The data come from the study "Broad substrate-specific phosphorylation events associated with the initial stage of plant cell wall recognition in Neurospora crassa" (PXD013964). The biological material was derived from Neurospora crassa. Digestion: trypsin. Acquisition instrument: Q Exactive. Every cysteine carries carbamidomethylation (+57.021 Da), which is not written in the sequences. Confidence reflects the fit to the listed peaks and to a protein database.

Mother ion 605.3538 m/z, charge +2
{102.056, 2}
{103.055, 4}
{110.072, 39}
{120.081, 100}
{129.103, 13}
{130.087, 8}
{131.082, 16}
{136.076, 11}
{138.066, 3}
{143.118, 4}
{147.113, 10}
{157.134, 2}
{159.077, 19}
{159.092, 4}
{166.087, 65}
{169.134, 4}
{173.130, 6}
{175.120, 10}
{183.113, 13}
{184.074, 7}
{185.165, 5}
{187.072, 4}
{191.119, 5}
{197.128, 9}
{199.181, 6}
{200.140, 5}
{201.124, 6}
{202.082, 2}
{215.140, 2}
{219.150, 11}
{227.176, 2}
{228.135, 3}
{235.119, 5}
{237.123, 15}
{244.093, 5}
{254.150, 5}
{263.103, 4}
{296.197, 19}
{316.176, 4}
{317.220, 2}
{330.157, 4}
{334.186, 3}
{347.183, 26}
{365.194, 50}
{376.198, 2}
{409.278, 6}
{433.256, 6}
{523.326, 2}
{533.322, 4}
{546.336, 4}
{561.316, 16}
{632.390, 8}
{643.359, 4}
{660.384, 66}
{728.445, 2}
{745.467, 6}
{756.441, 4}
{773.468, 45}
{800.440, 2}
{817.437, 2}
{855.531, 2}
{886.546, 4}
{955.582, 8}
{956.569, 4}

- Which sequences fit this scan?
  NIHPVVIISAF
P(correct): 99%

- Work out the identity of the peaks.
  120.081 [immonium F]; 660.384 [b6]; 166.087 [y1]; 365.194 [b3]; 773.468 [b7]; 110.072 [immonium H]; 347.183 [b3-H2O]; 159.077 [internal-SA]; 296.197 [internal-PVV]; 131.082 [internal-SA-CO]; 561.316 [b5]; 237.123 [y2]; 183.113 [internal-IS-H2O]; 197.128 [internal-PV]; 955.582 [b9-H2O]; 632.390 [a6]; 433.256 [internal-HPVV]; 199.181 [internal-II-CO]; 173.130 [internal-IS-CO]; 201.124 [internal-IS]; 200.140 [a2]; 235.119 [internal-HP]; 643.359 [b6-NH3]; 533.322 [a5]; 886.546 [b8]; 169.134 [internal-PV-CO]; 756.441 [b7-NH3]; 334.186 [internal-HPV]; 228.135 [b2]; 227.176 [internal-II]

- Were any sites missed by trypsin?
  Missed sites: 0.

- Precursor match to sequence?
  Expected m/z 605.3531; deviation +1.1 ppm.

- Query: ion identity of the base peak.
  At m/z 120.081 the ion is immonium F, which denotes the immonium ion of phenylalanine.